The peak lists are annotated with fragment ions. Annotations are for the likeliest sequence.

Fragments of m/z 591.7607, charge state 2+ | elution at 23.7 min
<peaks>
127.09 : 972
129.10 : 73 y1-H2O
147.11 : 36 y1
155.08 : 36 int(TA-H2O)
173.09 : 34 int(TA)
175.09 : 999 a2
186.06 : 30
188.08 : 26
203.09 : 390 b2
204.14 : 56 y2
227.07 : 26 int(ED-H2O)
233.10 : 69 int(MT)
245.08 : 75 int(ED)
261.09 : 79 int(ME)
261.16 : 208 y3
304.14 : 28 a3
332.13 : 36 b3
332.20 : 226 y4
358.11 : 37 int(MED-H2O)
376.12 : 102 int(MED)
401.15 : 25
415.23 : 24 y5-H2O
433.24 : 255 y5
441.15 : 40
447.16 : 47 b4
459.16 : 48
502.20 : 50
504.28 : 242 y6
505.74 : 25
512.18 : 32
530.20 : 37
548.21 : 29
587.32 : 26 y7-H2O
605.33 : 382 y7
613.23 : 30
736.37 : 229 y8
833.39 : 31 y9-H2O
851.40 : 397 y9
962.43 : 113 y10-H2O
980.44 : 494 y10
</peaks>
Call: AMEDMTATAGGK, secure
Modified residues: none | Chemical formula: C46H79N13O19S2 | Error: +1.0 ppm | Explained intensity: 78% | Bond coverage: 10 of 11 | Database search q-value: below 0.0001 | Precursor neutral mass: 1181.507 Da

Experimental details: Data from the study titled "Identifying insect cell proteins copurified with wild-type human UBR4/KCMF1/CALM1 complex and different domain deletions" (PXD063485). Derived from Trichoplusia ni. Sample conditions: strain: High Five cells; material: purified recombinant human UBR4/KCMF1/CALM1 complex with copurified insect proteins; extract: HisTrap affinity and size-exclusion purification. Enzymatic digestion was performed using trypsin. How were the spectra acquired? On Orbitrap Exploris 480, using HCD.